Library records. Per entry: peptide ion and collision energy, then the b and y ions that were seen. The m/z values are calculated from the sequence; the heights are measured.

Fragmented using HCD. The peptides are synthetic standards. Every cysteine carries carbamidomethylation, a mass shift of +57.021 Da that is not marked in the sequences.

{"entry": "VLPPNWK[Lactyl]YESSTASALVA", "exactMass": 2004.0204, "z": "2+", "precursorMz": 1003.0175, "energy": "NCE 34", "peak_list": [[189.123, 0.177, "y2"], [213.160, 1.000, "b2"], [310.213, 0.053, "b3"], [407.265, 0.019, "b4"], [521.308, 0.031, "b5"], [600.308, 0.085, "b9 2+"], [643.824, 0.037, "b10 2+"], [707.388, 0.223, "b6"], [907.504, 0.446, "b7"], [1070.567, 0.226, "b8"], [1199.609, 0.193, "b9"], [1286.642, 0.155, "b10"], [1373.674, 0.059, "b11"], [1632.790, 0.025, "b14"], [1703.828, 0.037, "b15"]]}

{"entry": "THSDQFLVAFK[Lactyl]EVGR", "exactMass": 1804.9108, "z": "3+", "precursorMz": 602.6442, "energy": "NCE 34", "peak_list": [[175.119, 0.475, "y1"], [232.140, 0.258, "y2"], [239.114, 0.129, "b2"], [285.119, 0.040, "b5 2+"], [326.146, 0.047, "b3"], [330.687, 0.065, "y5 2+"], [331.209, 0.247, "y3"], [358.654, 0.047, "b6 2+"], [404.222, 0.120, "y6 2+"], [415.196, 0.090, "b7 2+"], [441.173, 0.059, "b4"], [460.251, 0.412, "y4"], [489.274, 0.100, "y8 2+"], [569.231, 0.374, "b5"], [660.367, 0.473, "y5"], [716.300, 0.898, "b6"], [807.436, 0.779, "y6"], [829.384, 0.506, "b7"], [878.473, 1.000, "y7"], [928.452, 0.167, "b8"], [977.541, 0.486, "y8"], [999.489, 0.085, "b9"], [1090.625, 0.048, "y9"]]}

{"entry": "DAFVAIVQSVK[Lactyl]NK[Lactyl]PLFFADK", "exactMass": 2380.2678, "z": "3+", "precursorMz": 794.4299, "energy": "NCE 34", "peak_list": [[147.113, 0.086, "y1"], [187.071, 0.267, "b2"], [262.140, 0.133, "y2"], [333.177, 0.225, "y3"], [334.140, 0.679, "b3"], [419.229, 0.049, "y7 2+"], [433.208, 0.287, "b4"], [480.245, 0.331, "y4"], [504.245, 0.387, "b5"], [519.287, 0.018, "y8 2+"], [576.308, 0.060, "y9 2+"], [617.329, 0.151, "b6"], [627.314, 0.259, "y5"], [676.366, 0.037, "y10 2+"], [716.398, 0.043, "b7"], [740.398, 0.075, "y6"], [837.451, 1.000, "y7"], [931.488, 0.017, "b9"], [1037.567, 0.174, "y8"], [1060.575, 0.027, "b18 2+"], [1151.609, 0.291, "y9"], [1351.726, 0.241, "y10"], [1450.794, 0.044, "y11"], [1537.826, 0.121, "y12"], [1665.885, 0.019, "y13"]]}